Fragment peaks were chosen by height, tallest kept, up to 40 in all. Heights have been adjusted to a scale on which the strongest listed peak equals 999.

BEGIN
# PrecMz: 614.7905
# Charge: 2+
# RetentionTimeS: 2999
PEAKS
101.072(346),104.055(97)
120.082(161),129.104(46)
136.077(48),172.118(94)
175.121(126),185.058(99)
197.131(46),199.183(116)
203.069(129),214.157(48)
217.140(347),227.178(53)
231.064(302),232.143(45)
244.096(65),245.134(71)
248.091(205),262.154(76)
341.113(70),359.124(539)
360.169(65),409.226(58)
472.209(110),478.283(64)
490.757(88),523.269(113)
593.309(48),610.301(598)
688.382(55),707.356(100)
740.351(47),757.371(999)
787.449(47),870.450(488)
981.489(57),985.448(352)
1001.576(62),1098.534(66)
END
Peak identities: 101.07 is immonium Q, 120.08 is immonium F, 175.12 is y1, 203.07 is a2, 231.06 is b2, 244.10 is internal-DQ, 262.15 is y2, 341.11 is b3-H2O, 359.12 is b3, 409.23 is y3, 472.21 is b4, 490.76 is y8-H2O++, 523.27 is y4, 610.30 is y5, 740.35 is y6-NH3, 757.37 is y6, 870.45 is y7, 981.49 is y8-NH3
Candidate: DDQLFSNFSR
Assignment confidence: very strong
Intensity explained: 67%; Backbone bonds with an ion: 8 of 9; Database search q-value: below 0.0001; Order taken from the database: none

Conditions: Sample details: material: bacterial cells; medium: meat simulation medium; time: exponential growth phase. Digestion: trypsin. Spectra from Q Exactive HF-X, fragmentation method HCD.